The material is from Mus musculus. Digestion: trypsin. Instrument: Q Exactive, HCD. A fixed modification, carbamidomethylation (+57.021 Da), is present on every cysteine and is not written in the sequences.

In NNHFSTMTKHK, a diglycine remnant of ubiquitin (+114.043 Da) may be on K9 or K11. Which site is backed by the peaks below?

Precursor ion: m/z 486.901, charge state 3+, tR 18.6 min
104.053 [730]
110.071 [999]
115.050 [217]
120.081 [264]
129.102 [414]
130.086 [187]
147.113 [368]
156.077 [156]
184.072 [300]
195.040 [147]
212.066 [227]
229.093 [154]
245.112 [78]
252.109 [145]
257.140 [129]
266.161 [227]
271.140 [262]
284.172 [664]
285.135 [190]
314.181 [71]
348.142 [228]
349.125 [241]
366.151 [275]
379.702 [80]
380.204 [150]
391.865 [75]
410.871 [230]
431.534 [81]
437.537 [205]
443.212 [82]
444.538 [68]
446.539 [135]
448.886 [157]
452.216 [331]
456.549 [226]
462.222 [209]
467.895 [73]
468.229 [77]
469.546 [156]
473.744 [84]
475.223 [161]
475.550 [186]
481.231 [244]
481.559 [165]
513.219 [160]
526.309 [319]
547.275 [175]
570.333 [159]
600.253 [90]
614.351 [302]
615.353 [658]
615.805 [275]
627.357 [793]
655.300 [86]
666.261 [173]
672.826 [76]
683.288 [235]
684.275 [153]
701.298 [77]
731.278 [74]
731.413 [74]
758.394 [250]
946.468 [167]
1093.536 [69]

Modified at K9: NNHFSTMTK(gg)HK. Judged by y1+ at 147.113 and y2+ at 284.172, the fit is to K9 and not to K11.

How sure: 99%
Labelled peaks:
mz,ion
110.071,immonium H
627.357,y4+
104.053,immonium M
284.172,y2+
129.102,y1-H2O+
147.113,y1+
526.309,y3+
615.805,y9++
366.151,b3+
120.081,immonium F
758.394,y5+
481.231,p-NH3+++
349.125,b3-NH3+
683.288,b6-H2O+
410.871,y9+++
348.142,b3-H2O+
212.066,b2-NH3+
266.161,y2-H2O+
285.135,int(HF)
130.086,y1-NH3+
547.275,y8++
946.468,y7+
513.219,b4+
448.886,y10+++
229.093,b2+
684.275,b6-NH3+
380.204,int(K(gg)H)
252.109,int(NH)
257.140,int(HF-CO)
600.253,b5+
473.744,y7++
379.702,y5++
701.298,b6+
672.826,y10++
314.181,y4++
1093.536,y8+